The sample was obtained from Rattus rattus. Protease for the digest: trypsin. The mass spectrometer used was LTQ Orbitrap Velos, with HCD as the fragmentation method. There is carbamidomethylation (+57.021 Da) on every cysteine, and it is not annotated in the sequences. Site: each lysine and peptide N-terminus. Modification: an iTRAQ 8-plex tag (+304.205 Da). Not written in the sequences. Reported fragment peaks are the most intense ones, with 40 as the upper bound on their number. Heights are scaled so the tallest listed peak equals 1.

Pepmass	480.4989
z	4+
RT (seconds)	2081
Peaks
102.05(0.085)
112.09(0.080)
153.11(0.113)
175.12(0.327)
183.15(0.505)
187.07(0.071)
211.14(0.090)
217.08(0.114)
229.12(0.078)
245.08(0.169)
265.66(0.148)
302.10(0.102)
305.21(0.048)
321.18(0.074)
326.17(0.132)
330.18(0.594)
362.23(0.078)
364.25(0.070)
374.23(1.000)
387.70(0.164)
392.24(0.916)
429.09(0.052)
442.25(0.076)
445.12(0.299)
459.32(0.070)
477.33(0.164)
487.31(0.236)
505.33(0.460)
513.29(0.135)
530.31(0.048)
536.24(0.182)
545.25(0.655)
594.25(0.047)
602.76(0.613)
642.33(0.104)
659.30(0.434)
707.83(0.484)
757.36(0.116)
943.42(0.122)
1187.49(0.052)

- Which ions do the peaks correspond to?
  175.12 = y1 | 530.31 = y4 | 265.66 = y4++ | 330.18 = y5++ | 387.70 = y6++ | 545.25 = y9++ | 602.76 = y10++ | 659.30 = y11++ | 707.83 = y12++ | 392.24 = b1 | 505.33 = b2 | 442.25 = y3-NH3 | 513.29 = y4-NH3 | 642.33 = y5-NH3 | 321.18 = y5-H2O++ | 757.36 = y6-NH3 | 943.42 = y8-NH3 | 536.24 = y9-H2O++ | 1187.49 = y10-NH3 | 594.25 = y10-NH3++ | 487.31 = b2-H2O | 364.25 = a1 | 477.33 = a2 | 183.15 = IP-CO internal | 187.07 = EG internal | 211.14 = IP internal | 217.08 = DE-CO internal | 229.12 = LD internal | 245.08 = DE internal | 302.10 = DEG internal | 326.17 = PLD internal | 102.05 = E immonium | 112.09 = R-NH3 immonium | 305.21 = intact tag

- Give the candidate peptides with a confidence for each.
  - SIPLDEGEDEAQRR	secure, 99%

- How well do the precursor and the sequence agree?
  m/z (calc) = 480.4997; error = -1.8 ppm.